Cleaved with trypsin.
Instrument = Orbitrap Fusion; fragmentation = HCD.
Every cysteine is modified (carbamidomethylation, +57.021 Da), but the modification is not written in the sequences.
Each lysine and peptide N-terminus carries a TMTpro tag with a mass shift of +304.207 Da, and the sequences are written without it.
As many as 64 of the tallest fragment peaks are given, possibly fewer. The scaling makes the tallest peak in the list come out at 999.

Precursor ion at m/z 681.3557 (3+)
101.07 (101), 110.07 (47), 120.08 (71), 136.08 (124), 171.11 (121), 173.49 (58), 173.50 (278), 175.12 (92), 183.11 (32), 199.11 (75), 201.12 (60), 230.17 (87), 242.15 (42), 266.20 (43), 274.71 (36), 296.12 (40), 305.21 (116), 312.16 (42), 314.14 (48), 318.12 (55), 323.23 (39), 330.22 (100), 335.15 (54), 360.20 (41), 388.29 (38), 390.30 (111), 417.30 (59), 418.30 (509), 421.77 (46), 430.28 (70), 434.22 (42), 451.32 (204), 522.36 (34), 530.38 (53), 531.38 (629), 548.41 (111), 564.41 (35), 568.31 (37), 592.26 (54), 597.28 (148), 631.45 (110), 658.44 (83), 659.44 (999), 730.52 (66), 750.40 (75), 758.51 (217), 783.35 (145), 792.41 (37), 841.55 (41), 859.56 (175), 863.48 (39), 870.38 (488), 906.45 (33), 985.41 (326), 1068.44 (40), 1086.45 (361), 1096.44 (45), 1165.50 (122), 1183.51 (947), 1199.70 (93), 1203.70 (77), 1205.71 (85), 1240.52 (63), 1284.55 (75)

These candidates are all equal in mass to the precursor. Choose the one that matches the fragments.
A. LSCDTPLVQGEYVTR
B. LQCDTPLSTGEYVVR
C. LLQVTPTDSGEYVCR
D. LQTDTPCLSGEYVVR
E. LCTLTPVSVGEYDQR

Option C, LLQVTPTDSGEYVCR.

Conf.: 99%
Peak identities:
101.07	imm. Q
136.08	imm. Y
171.11	internal TP-CO
175.12	y(1)+
183.11	internal VT-H2O
199.11	internal TP
201.12	internal VT
242.15	internal LQ
296.12	internal PTD-H2O
305.21	intact tag
314.14	internal PTD
318.12	y(2)-NH3+
335.15	y(2)+
390.30	a(1)+
418.30	b(1)+
434.22	y(3)+
531.38	b(2)+
592.26	y(10)++
597.28	y(4)+
631.45	a(3)+
659.44	b(3)+
730.52	a(4)+
758.51	b(4)+
783.35	y(6)+
841.55	b(5)-H2O+
859.56	b(5)+
870.38	y(7)+
985.41	y(8)+
1068.44	y(9)-H2O+
1086.45	y(9)+
1165.50	y(10)-H2O+
1183.51	y(10)+
1284.55	y(11)+